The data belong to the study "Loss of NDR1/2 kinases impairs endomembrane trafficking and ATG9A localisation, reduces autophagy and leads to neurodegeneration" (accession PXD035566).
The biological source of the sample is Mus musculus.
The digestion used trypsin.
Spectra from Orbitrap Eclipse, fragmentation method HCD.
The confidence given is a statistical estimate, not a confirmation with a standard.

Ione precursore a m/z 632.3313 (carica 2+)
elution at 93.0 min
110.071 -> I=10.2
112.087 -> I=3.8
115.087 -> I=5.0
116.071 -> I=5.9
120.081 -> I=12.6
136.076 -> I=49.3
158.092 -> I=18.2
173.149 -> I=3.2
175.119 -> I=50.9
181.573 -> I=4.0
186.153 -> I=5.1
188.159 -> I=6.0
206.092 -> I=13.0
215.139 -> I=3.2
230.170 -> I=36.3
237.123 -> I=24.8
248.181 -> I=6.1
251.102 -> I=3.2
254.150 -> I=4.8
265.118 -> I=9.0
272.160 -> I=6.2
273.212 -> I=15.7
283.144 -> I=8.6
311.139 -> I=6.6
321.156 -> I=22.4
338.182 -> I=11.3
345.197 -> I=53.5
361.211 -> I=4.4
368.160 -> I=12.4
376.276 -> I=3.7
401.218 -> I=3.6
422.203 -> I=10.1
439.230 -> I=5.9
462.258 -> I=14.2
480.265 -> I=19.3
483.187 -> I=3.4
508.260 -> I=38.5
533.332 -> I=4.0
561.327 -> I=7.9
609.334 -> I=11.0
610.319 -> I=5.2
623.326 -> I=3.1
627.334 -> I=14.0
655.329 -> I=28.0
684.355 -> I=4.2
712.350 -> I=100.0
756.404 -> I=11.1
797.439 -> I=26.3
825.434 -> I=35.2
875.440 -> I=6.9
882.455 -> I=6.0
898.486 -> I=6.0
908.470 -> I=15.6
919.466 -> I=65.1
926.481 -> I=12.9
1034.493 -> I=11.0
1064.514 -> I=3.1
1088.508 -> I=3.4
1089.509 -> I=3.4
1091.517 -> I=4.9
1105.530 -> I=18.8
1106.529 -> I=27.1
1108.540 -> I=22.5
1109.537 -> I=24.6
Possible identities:
1. (tmt)-DYFGLTYR - 0.99
PTMs: a TMT 6/10/11-plex tag on the N-terminus | Molecular formula: C57[13C]4H87N12[15N]O16 | Precursor mass error: -1.4 ppm | Precursor neutral mass: 1262.648 Da
Peak identities:
175.119 → y1
338.182 → y2
439.230 → y3
609.334 → y5
756.404 → y6
919.466 → y7
345.197 → b1
508.260 → b2
655.329 → b3
712.350 → b4
825.434 → b5
926.481 → b6
158.092 → y1-NH3
321.156 → y2-NH3
422.203 → y3-NH3
908.470 → b6-H2O
480.265 → a2
627.334 → a3
684.355 → a4
797.439 → a5
898.486 → a6
623.326 → prec-H2O²⁺
215.139 → int LT
237.123 → int TY-CO
254.150 → int GLT-H2O
265.118 → int TY
272.160 → int GLT
283.144 → int YF-CO
311.139 → int YF
368.160 → int YFG
112.087 → imm R-NH3
120.081 → imm F
136.076 → imm Y
230.170 → whole tag